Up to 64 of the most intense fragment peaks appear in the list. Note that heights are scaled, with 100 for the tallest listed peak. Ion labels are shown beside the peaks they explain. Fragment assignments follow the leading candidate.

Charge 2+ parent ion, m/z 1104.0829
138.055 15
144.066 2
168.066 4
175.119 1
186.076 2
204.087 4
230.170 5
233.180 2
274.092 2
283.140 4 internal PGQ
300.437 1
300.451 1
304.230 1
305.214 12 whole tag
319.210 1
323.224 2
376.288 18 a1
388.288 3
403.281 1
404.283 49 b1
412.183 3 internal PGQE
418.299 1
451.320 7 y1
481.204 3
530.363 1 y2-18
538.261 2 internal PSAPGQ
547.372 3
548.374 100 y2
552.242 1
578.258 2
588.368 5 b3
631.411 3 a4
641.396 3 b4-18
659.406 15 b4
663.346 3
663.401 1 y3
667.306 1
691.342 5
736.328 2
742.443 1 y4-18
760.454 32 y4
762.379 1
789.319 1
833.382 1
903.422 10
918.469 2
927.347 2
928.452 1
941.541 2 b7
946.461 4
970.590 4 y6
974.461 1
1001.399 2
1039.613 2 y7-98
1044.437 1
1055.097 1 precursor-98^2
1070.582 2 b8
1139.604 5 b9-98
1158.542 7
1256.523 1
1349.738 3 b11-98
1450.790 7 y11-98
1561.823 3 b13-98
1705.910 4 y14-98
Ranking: {"(tmtpro)-VPSAPGQES(ph)PIPDPK(tmtpro)": 0.99}
Calculated monoisotopic mass: 2206.1532 Da
Matched intensity: 73%
Backbone bonds with an ion: 10 of 14
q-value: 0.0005
From protein: Microtubule-associated protein 1A (MAP1A, P78559)
Location: 1810-1824
Organism: Homo sapiens
Stretches of unproven order: P2-S3, P5-Q7, P10-I11

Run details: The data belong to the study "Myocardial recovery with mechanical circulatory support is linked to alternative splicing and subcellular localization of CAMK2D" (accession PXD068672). Derived from Homo sapiens. The study looks for molecular signatures of myocardial recovery after left ventricular assist device (LVAD) support in heart failure. Paired pre- and post-LVAD left ventricular samples from responders and non-responders, plus non-failing control hearts, were profiled by TMTpro quantitative proteomics and phosphoproteomics. Sample details: material: left ventricular myocardium. Proteolysis was carried out with trypsin. For these measurements the instrument was Q Exactive HF-X. Fragments with a clear isotope pattern were recalculated as singly charged ions.